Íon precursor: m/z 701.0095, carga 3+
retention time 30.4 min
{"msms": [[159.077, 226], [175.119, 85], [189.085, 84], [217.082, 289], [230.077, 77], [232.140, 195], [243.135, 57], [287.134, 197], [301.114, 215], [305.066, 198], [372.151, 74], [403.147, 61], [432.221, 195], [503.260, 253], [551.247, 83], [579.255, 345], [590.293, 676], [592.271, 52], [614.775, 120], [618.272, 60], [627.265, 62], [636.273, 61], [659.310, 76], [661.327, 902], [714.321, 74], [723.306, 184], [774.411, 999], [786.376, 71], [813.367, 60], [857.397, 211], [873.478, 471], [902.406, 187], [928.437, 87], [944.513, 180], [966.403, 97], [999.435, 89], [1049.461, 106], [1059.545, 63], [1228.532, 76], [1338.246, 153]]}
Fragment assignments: y1 +R (175.119) | y2 +G (232.140) | y4 +AE (432.221) | y5 +A (503.260) | y6 +S (590.293) | y7 +A (661.327) | y8 +L (774.411) | y9 +V (873.478) | y10 +A (944.513) | y11 +D (1059.545) | b2 +SA (159.077) | b4 +DE (403.147) | b8 (786.376) | b9 +A (857.397) | b10 +A (928.437) | b12++ +ND (579.255) | b13 +A (1228.532) | b13++ (614.775) | y6-NH3++ (287.134) | internal-ND (230.077) | internal-AND (301.114) | internal-AAND (372.151)
Potential peptides:
1. SADEKPSAAANDAVLASAAEGR	high
Molecular formula: C85H141N27O35 | Calculated mass: 2100.0083 Da | Mass error: -0.8 ppm | Explained intensity: 75% | Cleavages seen: 15 of 21 | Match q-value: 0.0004 | Protein match: RRM domain-containing protein (SMACR_04785, A0A8S9A4D6) | Residues: 33-54 | Organism: Sordaria macrospora | Residues whose order the peaks leave open: S1-A2, D3-E4, K5-A8, A19-E20

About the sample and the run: The biological material was derived from Sordaria macrospora. Conditions of this sample: genotype: wild type; medium: SWG medium. The sample was digested using trypsin. Instrument: Q Exactive HF, HCD.